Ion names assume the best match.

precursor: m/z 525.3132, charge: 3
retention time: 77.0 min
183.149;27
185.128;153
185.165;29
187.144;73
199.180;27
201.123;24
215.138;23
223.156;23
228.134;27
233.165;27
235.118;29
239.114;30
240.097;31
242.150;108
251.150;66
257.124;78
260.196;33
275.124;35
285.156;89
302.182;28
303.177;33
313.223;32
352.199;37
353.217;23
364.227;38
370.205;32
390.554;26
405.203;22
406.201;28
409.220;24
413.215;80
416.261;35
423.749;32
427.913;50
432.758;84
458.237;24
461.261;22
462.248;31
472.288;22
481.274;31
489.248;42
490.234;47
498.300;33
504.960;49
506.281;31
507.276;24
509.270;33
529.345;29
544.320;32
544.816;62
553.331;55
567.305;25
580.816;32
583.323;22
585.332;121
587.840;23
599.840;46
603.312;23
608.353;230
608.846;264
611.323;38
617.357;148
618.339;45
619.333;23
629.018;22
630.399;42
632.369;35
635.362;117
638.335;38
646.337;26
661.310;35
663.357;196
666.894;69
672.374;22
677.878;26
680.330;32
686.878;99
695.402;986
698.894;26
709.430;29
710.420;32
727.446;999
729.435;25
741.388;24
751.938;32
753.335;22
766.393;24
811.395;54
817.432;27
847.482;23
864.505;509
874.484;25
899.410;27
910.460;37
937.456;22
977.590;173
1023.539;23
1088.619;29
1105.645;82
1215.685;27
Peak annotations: y2 at 303.177; y3 at 416.261; y4 at 529.345; y5 at 630.399; y6 at 727.446; y6++ at 364.227; y7 at 864.505; y7++ at 432.758; y8 at 977.590; y9 at 1105.645; y9++ at 553.331; y10++ at 617.357; y11++ at 666.894; y12++ at 695.402; y13++ at 751.938; b2 at 185.128; b3 at 242.150; b7 at 710.420; b8 at 847.482; y6-H2O at 709.430; y7-H2O++ at 423.749; y9-NH3 at 1088.619; y9-H2O++ at 544.320; y9-NH3++ at 544.816; y10-H2O at 1215.685; y10-H2O++ at 608.353; y10-NH3++ at 608.846; internal TL-CO at 187.144; internal TL at 215.138; internal LH-CO at 223.156; internal VQ at 228.134; internal HP at 235.118; internal LH at 251.150; internal QQ at 257.124; internal GVQ at 285.156; internal GVQQ at 413.215
Peptide matches:
- AIGVQQLHPTLIQR, 99%
PTMs: none; Monoisotopic mass: 1572.9100 Da; Precursor error: +4.9 ppm; Intensity explained: 67%; Protein match: RNA-binding protein 38 (RBM38, Q9H0Z9); Residues: 123-136; Protein's organism: Homo sapiens; Observed mass: 1572.918 Da; Order taken from the database: Q13-R14

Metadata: The analysed material came from Homo sapiens. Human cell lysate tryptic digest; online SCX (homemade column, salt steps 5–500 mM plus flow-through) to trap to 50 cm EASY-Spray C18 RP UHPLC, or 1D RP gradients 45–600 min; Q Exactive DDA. Experimental condition: run type: fraction series; material: cell lysate tryptic digest; method: 2D SCX-RP UHPLC-MS/MS, long gradients; fraction: SCX 500 mM salt step. The fragments were produced by HCD.